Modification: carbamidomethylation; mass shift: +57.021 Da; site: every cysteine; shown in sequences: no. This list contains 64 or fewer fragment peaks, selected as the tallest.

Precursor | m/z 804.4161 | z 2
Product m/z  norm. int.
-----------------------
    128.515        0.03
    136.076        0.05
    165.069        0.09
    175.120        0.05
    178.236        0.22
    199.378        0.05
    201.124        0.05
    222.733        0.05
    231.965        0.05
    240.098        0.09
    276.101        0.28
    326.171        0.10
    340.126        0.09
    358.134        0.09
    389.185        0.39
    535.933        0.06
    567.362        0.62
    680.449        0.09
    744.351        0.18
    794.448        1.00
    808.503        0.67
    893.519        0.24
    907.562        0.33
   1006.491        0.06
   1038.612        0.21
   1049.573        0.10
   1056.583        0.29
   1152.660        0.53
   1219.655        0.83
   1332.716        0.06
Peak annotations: 136.076 [imm(Y)], 175.120 [y1], 201.124 [int. SL], 276.101 [b2], 389.185 [b3], 794.448 [y8], 893.519 [y9], 1056.583 [y10], 1219.655 [y11], 1332.716 [y12]
Proposed peptide: M(ox)QIYYVPSLGPAPR, 90%
Mods: oxidation on M1 | Elemental formula: C74H114N18O20S | Theoretical neutral mass: 1606.8177 Da | Bond coverage: 6 of 13 | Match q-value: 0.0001 | Source protein: Nucleolar protein 10 (LOC113501403, A0A7E5WCF9) | Organism: Trichoplusia ni | Order taken from the database: M1-Q2, P7-P13

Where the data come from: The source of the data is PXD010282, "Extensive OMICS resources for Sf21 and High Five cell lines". The study covers Spodoptera frugiperda and Trichoplusia ni. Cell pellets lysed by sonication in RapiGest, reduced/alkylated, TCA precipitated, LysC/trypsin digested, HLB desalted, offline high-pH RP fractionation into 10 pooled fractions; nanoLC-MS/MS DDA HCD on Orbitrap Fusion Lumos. Experimental condition: strain: High Five; material: cells; extract: tryptic peptides, high pH reversed-phase prefractionated; method: MaxQuant Andromeda peak list, HCD FTMS. The digest was prepared with trypsin. Where isotope peaks gave a fragment's charge, it was converted to its singly charged m/z.